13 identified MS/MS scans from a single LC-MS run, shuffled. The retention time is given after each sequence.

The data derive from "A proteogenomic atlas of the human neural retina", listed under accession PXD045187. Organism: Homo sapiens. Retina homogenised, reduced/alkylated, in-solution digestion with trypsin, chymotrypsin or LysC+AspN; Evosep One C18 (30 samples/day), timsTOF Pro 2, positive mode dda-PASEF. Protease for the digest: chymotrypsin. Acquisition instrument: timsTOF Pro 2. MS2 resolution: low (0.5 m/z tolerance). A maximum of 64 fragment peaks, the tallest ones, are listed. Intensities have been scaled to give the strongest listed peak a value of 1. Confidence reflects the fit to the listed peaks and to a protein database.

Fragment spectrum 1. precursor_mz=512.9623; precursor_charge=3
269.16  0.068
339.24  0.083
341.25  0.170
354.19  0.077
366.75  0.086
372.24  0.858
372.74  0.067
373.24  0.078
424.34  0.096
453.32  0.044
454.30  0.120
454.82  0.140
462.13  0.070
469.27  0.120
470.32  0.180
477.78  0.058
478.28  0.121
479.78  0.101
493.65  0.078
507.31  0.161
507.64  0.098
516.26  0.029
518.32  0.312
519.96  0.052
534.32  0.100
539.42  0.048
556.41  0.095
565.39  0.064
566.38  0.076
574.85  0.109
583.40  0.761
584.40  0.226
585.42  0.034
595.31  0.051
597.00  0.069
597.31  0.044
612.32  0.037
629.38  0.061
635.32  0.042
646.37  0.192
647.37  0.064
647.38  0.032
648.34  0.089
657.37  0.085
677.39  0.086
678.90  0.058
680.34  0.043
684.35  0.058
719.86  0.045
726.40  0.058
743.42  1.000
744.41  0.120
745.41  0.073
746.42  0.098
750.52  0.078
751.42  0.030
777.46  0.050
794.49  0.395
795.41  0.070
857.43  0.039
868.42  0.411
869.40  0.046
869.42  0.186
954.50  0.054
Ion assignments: 518.32 (y4+), 646.37 (y5+), 743.42 (y6+), 372.24 (y6++), 857.43 (y7+), 954.50 (y8+), 477.78 (y8++), 534.32 (y9++), 648.34 (y11++), 470.32 (b4+), 583.40 (b5+), 794.49 (b7+), 574.85 (b10++), 629.38 (y5-NH3+), 726.40 (y6-NH3+), 339.24 (b3-H2O+), 453.32 (b4-NH3+), 565.39 (b5-H2O+), 777.46 (b7-NH3+), 507.31 (precursor-H2O+++), 584.40 (b5+ 13C), 647.37 (y5+ 13C), 744.41 (y6+ 13C), 795.41 (b7+ 13C)
ID: KIDIIPNPQERTL
Estimated confidence: 99%
Recorded at 26.2 min

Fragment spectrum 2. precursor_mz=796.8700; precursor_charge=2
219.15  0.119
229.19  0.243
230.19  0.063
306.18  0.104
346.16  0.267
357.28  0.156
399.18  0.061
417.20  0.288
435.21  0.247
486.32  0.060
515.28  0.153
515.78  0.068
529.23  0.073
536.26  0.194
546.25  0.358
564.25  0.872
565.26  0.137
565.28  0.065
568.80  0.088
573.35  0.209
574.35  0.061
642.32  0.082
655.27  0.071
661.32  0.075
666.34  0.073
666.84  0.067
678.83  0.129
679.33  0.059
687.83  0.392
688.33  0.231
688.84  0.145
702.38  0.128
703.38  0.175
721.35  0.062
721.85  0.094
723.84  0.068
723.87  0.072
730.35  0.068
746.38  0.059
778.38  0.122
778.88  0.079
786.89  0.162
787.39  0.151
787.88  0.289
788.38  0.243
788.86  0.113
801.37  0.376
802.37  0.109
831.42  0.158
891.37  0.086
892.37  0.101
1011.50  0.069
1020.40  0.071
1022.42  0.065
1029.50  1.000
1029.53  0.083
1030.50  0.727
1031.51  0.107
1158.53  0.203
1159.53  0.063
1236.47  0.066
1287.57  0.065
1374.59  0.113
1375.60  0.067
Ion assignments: 229.19 (y2+), 357.28 (y3+), 486.32 (y4+), 573.35 (y5+), 702.38 (y6+), 831.42 (y7+), 1029.50 (y9+), 515.28 (y9++), 1158.53 (y10+), 1287.57 (y11+), 1374.59 (y12+), 687.83 (y12++), 219.15 (b2+), 306.18 (b3+), 435.21 (b4+), 564.25 (b5+), 661.32 (b6+), 891.37 (b8+), 1020.40 (b9+), 1236.47 (b11+), 1011.50 (y9-H2O+), 678.83 (y12-H2O++), 417.20 (b4-H2O+), 546.25 (b5-H2O+), 536.26 (a5+), 787.88 (precursor-H2O++), 565.26 (b5+ 13C), 574.35 (y5+ 13C), 1159.53 (y10+ 13C), 1375.60 (y12+ 13C)
ID: FASEEPTEESEKPL
Estimated confidence: 99%
Recorded at 18.9 min

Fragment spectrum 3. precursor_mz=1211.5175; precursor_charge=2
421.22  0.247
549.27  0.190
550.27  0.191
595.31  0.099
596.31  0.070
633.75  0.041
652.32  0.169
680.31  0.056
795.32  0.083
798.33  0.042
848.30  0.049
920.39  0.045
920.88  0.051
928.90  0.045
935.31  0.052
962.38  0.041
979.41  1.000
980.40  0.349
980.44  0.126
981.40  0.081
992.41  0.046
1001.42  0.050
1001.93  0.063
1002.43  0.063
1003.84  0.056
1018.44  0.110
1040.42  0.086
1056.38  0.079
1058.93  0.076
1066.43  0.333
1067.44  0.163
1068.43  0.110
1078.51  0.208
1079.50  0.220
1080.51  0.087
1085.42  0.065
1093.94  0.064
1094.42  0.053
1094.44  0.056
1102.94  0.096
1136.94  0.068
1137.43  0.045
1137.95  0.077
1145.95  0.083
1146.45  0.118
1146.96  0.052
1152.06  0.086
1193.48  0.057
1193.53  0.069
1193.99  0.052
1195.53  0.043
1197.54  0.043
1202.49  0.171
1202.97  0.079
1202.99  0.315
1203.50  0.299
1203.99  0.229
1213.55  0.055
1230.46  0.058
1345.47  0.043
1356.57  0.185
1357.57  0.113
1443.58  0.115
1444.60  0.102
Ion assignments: 421.22 (y4+), 549.27 (y5+), 680.31 (y6+), 795.32 (y7+), 1066.43 (y10+), 595.31 (b5+), 652.32 (b6+), 1078.51 (b10+), 1193.53 (b11+), 1356.57 (b12+), 1145.95 (b21++), 979.41 (y9+ or b9+), 1443.58 (y13+ or b13+), 1202.99 (precursor-H2O++), 1203.50 (precursor-NH3++), 1067.44 (y10+ 13C), 1357.57 (b12+ 13C)
ID: HITENGPTEVDYSPSDMQDSSL
Estimated confidence: 99%
Recorded at 26.2 min

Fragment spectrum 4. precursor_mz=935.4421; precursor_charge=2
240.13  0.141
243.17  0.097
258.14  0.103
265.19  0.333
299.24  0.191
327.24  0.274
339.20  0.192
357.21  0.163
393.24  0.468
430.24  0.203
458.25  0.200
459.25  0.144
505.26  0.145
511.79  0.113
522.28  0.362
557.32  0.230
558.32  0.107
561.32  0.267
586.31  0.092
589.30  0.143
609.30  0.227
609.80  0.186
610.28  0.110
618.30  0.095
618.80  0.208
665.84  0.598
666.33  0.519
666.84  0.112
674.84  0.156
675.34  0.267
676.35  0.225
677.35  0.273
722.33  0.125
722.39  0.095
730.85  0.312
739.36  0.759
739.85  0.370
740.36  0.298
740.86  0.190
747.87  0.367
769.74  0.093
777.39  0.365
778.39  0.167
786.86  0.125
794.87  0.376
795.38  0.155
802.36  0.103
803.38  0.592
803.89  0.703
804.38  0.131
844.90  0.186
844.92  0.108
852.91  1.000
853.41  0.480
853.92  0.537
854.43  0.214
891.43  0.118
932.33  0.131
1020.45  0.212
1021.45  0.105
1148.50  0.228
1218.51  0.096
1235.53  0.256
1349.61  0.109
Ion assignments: 265.19 (y2+), 393.24 (y3+), 522.28 (y4+), 722.33 (y6+), 327.24 (b4+), 561.32 (b6+), 676.35 (b7+), 777.39 (b8+), 891.43 (b9+), 1020.45 (b10+), 1148.50 (b11+), 1235.53 (b12+), 505.26 (y4-NH3+), 618.30 (y5-NH3+), 1218.51 (b12-NH3+), 299.24 (a4+), 778.39 (b8+ 13C), 1021.45 (b10+ 13C)
ID: VGGLSFDTNEQSLEQVF
Estimated confidence: 99%
Recorded at 42.0 min

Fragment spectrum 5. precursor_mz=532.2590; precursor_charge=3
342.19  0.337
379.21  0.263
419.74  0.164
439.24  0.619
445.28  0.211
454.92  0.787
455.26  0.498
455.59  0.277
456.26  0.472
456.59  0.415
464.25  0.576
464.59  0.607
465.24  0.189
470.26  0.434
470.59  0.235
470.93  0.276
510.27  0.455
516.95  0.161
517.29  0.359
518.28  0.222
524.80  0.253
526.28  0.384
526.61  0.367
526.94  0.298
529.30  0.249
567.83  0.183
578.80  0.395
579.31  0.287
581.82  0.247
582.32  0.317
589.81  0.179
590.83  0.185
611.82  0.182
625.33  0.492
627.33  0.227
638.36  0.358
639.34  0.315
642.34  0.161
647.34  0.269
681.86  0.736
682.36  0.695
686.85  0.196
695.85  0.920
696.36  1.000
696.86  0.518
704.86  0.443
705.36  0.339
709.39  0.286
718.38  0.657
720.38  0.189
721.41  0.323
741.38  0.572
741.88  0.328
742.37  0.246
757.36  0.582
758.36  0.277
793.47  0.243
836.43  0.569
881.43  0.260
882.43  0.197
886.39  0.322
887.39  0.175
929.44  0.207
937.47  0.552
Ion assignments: 342.19 (y2+), 439.24 (y3+), 510.27 (y4+), 638.36 (y5+), 709.39 (y6+), 419.74 (y7++), 456.59 (y11+++), 741.38 (y12++), 642.34 (b5+), 757.36 (b6+), 379.21 (b6++), 886.39 (b7+), 578.80 (b10++), 627.33 (b11++), 695.85 (b12++), 686.85 (b12-H2O++), 526.28 (precursor-H2O+++), 758.36 (b6+ 13C), 887.39 (b7+ 13C)
ID: [+42.0106]-ADERKDEAKAPHW
Estimated confidence: 98%
Recorded at 13.8 min

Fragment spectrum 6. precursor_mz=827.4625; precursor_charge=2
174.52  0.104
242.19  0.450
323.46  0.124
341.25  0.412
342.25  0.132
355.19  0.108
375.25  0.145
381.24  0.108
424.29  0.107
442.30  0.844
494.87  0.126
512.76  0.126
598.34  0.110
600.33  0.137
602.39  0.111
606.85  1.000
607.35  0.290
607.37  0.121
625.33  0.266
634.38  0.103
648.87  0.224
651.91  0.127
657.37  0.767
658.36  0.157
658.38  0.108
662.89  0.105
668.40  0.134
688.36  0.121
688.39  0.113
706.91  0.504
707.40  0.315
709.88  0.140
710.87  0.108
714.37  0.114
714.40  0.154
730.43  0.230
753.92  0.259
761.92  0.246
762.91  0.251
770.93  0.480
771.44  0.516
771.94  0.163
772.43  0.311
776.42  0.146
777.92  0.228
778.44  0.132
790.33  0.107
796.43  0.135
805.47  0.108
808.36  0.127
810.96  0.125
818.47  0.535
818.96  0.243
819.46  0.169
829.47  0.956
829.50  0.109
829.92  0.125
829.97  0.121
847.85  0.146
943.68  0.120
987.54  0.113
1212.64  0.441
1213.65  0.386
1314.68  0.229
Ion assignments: 730.43 (y6+), 987.54 (y8+), 1212.64 (y10+), 606.85 (y10++), 657.37 (y11++), 706.91 (y12++), 770.93 (y13++), 242.19 (b2+), 341.25 (b3+), 442.30 (b4+), 796.43 (b7+), 424.29 (b4-H2O+), 778.44 (b7-H2O+), 761.92 (b13++ or y13-H2O++), 818.47 (precursor-H2O++), 1213.65 (y10+ 13C)
ID: IQVTPQEKEAIERL
Estimated confidence: 99%
Recorded at 25.6 min

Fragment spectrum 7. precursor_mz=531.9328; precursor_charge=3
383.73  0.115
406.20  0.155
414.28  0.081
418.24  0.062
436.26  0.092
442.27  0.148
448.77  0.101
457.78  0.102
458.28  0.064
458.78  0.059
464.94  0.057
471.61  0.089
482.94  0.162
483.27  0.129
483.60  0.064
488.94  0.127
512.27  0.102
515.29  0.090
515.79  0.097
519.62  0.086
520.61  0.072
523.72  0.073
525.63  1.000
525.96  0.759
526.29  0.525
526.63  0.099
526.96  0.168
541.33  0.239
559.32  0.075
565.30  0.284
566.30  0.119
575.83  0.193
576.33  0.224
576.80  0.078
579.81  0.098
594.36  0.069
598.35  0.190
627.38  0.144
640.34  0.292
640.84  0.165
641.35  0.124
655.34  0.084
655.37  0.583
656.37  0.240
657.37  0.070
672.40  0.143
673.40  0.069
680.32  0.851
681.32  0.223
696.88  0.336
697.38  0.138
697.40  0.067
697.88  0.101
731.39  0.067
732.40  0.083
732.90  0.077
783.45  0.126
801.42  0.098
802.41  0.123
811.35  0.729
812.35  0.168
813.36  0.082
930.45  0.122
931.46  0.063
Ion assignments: 436.26 (y3+), 565.30 (y4+), 680.32 (y5+), 811.35 (y6+), 406.20 (y6++), 732.90 (y13++), 442.27 (b4+), 541.33 (b5+), 598.35 (b6+), 655.37 (b7+), 783.45 (b8+), 457.78 (b9++), 515.29 (b10++), 579.81 (b11++), 414.28 (a4+), 525.96 (precursor-H2O+++), 566.30 (y4+ 13C), 656.37 (b7+ 13C), 681.32 (y5+ 13C), 812.35 (y6+ 13C)
ID: ERGVVGGKMDENRF
Estimated confidence: 99%
Recorded at 14.2 min

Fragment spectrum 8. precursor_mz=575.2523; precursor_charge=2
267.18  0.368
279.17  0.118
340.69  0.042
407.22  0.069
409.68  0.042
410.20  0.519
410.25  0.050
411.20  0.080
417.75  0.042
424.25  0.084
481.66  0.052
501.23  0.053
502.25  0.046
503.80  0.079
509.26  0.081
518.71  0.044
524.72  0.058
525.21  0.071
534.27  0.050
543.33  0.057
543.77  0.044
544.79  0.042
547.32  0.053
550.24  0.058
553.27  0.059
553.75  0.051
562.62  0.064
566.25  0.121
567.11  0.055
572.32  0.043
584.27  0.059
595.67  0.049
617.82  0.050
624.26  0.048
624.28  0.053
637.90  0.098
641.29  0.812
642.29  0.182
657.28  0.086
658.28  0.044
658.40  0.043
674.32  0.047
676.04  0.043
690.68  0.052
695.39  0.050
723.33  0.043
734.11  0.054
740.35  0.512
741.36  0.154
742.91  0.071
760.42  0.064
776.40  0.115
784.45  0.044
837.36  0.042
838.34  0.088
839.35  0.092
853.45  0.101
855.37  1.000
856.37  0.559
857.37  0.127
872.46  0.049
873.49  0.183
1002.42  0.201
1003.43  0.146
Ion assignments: 424.25 (y3+), 584.27 (y4+), 641.29 (y5+), 740.35 (y6+), 855.37 (y7+), 1002.42 (y8+), 410.20 (b3+), 509.26 (b4+), 407.22 (y3-NH3+), 624.28 (y5-NH3+), 723.33 (y6-NH3+), 837.36 (y7-H2O+), 838.34 (y7-NH3+), 267.18 (a2+), 642.29 (y5+ 13C), 741.36 (y6+ 13C), 856.37 (y7+ 13C), 1003.43 (y8+ 13C)
ID: FFDVGC[+57.0215]NKY
Estimated confidence: 99%
Recorded at 25.5 min

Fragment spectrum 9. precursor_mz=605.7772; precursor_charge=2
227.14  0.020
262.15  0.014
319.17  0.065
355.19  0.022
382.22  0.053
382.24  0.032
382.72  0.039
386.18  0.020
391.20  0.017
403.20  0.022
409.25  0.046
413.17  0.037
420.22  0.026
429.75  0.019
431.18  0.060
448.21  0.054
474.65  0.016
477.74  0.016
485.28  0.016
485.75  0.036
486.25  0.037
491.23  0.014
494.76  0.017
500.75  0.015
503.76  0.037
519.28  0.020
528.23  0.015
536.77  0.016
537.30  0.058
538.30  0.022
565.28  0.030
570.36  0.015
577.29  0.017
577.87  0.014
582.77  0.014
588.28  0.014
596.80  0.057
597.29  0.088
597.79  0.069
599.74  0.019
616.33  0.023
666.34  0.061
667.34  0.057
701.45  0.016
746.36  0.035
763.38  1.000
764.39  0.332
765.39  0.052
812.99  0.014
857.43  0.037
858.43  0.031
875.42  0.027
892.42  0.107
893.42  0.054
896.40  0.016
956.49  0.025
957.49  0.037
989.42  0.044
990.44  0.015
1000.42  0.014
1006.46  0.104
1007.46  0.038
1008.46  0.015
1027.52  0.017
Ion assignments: 409.25 (y3+), 537.30 (y4+), 666.34 (y5+), 763.38 (y6+), 382.22 (y6++), 892.42 (y7+), 1006.46 (y8+), 503.76 (y8++), 319.17 (b3+), 448.21 (b4+), 519.28 (y4-H2O+), 746.36 (y6-NH3+), 875.42 (y7-NH3+), 989.42 (y8-NH3+), 431.18 (b4-NH3+), 420.22 (a4+), 596.80 (precursor-H2O++), 538.30 (y4+ 13C), 764.39 (y6+ 13C), 893.42 (y7+ 13C), 990.44 (y8-NH3+ 13C), 1007.46 (y8+ 13C)
ID: GFNEPEQSRF
Estimated confidence: 99%
Recorded at 19.1 min

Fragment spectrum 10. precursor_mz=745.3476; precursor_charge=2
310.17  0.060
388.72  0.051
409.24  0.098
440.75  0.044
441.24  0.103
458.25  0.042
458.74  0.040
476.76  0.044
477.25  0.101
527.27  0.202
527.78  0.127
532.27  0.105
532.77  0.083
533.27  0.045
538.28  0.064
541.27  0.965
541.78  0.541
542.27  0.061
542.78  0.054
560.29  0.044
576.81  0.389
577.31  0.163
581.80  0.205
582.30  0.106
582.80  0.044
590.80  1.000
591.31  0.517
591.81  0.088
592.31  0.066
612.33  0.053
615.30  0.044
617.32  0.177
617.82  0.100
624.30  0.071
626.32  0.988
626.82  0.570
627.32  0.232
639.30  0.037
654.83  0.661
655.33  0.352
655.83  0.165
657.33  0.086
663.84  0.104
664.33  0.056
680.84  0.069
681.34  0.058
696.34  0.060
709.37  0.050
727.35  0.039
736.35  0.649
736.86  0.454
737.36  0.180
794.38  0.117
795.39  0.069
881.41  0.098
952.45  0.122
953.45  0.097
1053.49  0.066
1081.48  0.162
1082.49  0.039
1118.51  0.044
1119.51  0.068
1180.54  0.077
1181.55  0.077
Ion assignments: 310.17 (y3+), 409.24 (y4+), 538.28 (y5+), 696.34 (y7+), 1118.51 (y10+), 624.30 (y11++), 680.84 (y12++), 657.33 (b5+), 794.38 (b6+), 881.41 (b7+), 441.24 (b7++), 952.45 (b8+), 1081.48 (b9+), 541.27 (b9++), 1180.54 (b10+), 590.80 (b10++), 626.32 (b11++), 654.83 (b12++), 639.30 (b5-H2O+), 1053.49 (a9+), 736.35 (precursor-H2O++), 795.39 (b6+ 13C), 1082.49 (b9+ 13C)
ID: ELEERHSAEVAGY
Estimated confidence: 99%
Recorded at 14.0 min

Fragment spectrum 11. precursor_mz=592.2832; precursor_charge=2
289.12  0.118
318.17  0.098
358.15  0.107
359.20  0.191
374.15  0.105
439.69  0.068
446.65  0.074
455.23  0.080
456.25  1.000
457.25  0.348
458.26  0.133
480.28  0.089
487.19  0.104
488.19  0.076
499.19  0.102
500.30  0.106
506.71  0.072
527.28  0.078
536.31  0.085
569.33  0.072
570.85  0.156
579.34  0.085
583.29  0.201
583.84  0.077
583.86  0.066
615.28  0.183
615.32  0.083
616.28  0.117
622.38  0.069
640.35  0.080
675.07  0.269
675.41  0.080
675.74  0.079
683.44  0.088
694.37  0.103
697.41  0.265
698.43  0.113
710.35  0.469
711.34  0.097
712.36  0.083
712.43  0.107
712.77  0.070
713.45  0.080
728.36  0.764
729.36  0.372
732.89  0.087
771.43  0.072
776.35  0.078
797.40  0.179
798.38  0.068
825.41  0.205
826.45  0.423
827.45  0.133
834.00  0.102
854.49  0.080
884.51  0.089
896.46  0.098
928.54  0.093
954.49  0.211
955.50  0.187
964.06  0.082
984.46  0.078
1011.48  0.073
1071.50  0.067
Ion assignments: 359.20 (y3+), 456.25 (y4+), 569.33 (y5+), 697.41 (y6+), 826.45 (y7+), 955.50 (y8+), 358.15 (b3+), 487.19 (b4+), 615.28 (b5+), 728.36 (b6+), 825.41 (b7+), 710.35 (b6-H2O+), 797.40 (a7+), 583.29 (precursor-H2O++), 457.25 (y4+ 13C), 698.43 (y6+ 13C), 729.36 (b6+ 13C), 827.45 (y7+ 13C)
ID: [+42.0106]-ADEEKLPPGW
Estimated confidence: 99%
Recorded at 31.8 min

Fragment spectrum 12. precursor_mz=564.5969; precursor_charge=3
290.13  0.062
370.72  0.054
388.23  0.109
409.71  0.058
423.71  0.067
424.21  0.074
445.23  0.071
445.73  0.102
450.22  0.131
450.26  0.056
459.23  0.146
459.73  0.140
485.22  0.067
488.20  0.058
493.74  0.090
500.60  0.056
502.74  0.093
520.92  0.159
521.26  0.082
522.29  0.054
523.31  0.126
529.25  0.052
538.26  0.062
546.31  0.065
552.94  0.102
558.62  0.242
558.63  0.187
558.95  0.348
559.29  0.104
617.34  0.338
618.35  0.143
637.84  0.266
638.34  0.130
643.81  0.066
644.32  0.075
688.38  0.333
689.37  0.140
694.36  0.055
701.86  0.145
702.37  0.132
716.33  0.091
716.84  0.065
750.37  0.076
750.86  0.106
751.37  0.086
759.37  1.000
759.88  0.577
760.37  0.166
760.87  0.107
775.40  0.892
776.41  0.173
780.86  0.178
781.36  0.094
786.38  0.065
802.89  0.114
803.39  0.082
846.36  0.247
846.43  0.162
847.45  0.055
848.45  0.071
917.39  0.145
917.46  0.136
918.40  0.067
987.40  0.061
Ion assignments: 546.31 (y4+), 617.34 (y5+), 688.38 (y6+), 775.40 (y7+), 523.31 (y10++), 637.84 (y12++), 701.86 (y13++), 759.37 (y14++), 802.89 (y15++), 290.13 (b3+), 502.74 (b10++), 538.26 (b11++), 716.33 (b14++), 780.86 (b15++), 750.37 (y14-H2O++), 987.40 (b10-NH3+), 493.74 (b10-H2O++), 388.23 (b7++ or y7++), 450.22 (b9-H2O++ or y9-H2O++), 459.23 (b9++ or y9++), 846.36 (b8+ or y8+), 917.39 (b9+ or y9+), 558.95 (precursor-H2O+++), 618.35 (y5+ 13C), 689.37 (y6+ 13C), 776.41 (y7+ 13C)
ID: SSDQNDKAASAAREEL
Estimated confidence: 99%
Recorded at 13.1 min

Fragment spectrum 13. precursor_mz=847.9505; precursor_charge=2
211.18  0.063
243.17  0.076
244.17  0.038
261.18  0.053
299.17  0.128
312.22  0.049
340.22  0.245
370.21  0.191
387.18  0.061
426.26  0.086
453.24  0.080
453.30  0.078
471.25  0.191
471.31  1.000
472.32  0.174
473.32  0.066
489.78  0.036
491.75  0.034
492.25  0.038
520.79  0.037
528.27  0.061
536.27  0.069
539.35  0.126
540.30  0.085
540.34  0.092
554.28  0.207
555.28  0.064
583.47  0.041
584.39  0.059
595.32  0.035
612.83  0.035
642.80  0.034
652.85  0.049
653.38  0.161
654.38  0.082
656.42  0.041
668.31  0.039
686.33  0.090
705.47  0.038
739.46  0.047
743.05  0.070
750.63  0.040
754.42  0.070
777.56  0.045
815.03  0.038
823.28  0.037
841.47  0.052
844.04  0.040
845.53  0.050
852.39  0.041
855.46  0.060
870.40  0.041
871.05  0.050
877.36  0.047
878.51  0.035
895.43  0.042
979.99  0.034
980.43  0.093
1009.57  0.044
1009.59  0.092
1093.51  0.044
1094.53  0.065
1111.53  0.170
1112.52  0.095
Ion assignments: 261.18 (y2+), 471.31 (y4+), 584.39 (y5+), 1009.59 (y9+), 299.17 (b3+), 370.21 (b4+), 686.33 (b7+), 870.40 (b9+), 1111.53 (b11+), 243.17 (y2-H2O+), 453.24 (b5-H2O+), 554.28 (b6-H2O+), 668.31 (b7-H2O+), 852.39 (b9-H2O+), 980.43 (b10-H2O+), 1093.51 (b11-H2O+), 1094.53 (b11-NH3+), 472.32 (y4+ 13C), 1112.52 (b11+ 13C)
ID: [+42.0106]-AANATTNPSQLLPLEL
Estimated confidence: 99%
Recorded at 42.8 min